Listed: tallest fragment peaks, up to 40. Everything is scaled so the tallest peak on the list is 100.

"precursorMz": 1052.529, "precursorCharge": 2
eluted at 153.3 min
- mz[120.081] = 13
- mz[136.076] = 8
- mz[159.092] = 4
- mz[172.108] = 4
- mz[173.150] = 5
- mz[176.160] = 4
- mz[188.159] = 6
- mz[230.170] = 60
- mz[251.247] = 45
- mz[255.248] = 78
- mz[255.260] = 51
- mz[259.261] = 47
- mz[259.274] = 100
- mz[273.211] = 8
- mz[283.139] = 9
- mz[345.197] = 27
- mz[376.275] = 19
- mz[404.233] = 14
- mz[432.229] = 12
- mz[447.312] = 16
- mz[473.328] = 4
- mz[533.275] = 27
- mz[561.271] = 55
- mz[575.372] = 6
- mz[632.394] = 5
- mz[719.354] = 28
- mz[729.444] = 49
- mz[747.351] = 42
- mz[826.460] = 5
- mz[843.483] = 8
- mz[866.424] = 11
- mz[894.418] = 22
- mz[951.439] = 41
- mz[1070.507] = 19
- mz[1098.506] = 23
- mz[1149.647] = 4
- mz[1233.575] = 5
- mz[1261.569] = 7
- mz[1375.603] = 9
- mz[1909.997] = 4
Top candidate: [TMT6plex]-DSEWFGFYNPGQAK[TMT6plex]
Match probability: 99%
PTMs: a TMT 6/10/11-plex tag on the N-terminus and a TMT 6/10/11-plex tag on K14
Formula: C93[13C]8H140N20[15N]2O27
Theoretical neutral mass: 2103.0467 Da
Bonds covered: 13 of 13
Protein match: Palmitoyl-protein thioesterase 1 (MGAL_10B082626, A0A8B6D6E2)
Protein positions: 232-245
Taxon: Mytilus galloprovincialis
Assignments: {"imm(F)": 120.081, "imm(Y)": 136.076, "imm(W)": 159.092, "intact tag": 230.170, "int PGQ": 283.139, "b1": 345.197, "y1": 376.275, "a2": 404.233, "b2": 432.229, "y2": 447.312, "a3": 533.275, "b3": 561.271, "y3": 575.372, "y4": 632.394, "a4": 719.354, "y5": 729.444, "b4": 747.351, "y6-NH3": 826.460, "y6": 843.483, "a5": 866.424, "b5": 894.418, "b6": 951.439, "a7": 1070.507, "b7": 1098.506, "a8": 1233.575, "b8": 1261.569, "b9": 1375.603}

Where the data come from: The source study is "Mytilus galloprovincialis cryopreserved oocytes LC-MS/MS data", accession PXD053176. This one is from Mytilus galloprovincialis. Recorded for this sample: material: oocytes; multiplexed conditions: seawater control, DMSO 1.5 M, ethylene glycol 1.5 M, each cryoprotectant with flash freezing or monitored slow freezing; fraction: 5. The digesting enzyme was trypsin. The mass spectrometer used for acquisition was LTQ Orbitrap Elite.